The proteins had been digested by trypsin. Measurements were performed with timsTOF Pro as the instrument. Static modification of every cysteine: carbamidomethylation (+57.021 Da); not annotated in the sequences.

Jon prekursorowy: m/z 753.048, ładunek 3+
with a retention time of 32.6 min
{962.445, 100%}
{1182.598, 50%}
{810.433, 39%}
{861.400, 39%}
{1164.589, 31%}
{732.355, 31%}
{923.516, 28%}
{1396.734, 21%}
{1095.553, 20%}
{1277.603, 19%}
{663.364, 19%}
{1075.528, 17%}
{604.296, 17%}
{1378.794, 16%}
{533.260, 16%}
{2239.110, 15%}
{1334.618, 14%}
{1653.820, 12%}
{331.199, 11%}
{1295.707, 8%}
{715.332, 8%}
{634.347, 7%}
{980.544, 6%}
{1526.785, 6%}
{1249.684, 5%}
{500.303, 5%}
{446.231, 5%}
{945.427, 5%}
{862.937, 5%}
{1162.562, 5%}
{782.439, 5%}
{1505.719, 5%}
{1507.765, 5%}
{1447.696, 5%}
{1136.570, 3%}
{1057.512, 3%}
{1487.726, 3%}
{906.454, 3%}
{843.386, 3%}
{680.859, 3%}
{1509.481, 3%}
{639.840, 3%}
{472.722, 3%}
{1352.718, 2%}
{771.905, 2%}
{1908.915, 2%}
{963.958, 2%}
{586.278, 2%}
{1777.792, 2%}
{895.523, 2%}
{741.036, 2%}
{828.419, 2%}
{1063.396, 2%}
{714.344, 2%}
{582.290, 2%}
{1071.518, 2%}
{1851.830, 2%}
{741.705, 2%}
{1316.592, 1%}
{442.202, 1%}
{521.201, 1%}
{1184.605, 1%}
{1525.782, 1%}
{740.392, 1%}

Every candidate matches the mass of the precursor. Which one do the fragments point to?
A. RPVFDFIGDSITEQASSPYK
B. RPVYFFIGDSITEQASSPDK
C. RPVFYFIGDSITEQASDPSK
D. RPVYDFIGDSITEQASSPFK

Final answer: C, RPVFYFIGDSITEQASDPSK. The counts of b and y ions that match are 1 for A, 22 for B, 25 for C and 1 for D.

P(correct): 99%
Peak identities: y(3)+ 331.199, y(4)+ 446.231, y(9)-H2O++ 472.722, b(4)+ 500.303, y(5)+ 533.260, y(6)-H2O+ 586.278, y(6)+ 604.296, b(11)-NH3++ 639.840, b(5)+ 663.364, y(7)-H2O+ 714.344, y(7)-NH3+ 715.332, y(7)+ 732.355, a(6)+ 782.439, b(6)+ 810.433, y(8)-H2O+ 843.386, y(8)+ 861.400, b(15)++ 862.937, a(7)+ 895.523, b(16)++ 906.454, b(7)+ 923.516, y(9)-NH3+ 945.427, y(9)+ 962.445, b(17)++ 963.958, b(8)+ 980.544, y(10)-H2O+ 1057.512, y(10)+ 1075.528, b(9)+ 1095.553, y(11)+ 1162.562, b(10)-H2O+ 1164.589, b(10)+ 1182.598, y(12)+ 1277.603, y(13)-H2O+ 1316.592, y(13)+ 1334.618, b(12)+ 1396.734, y(14)+ 1447.696, b(13)-H2O+ 1507.765, b(13)+ 1525.782, b(14)+ 1653.820, b(17)-H2O+ 1908.915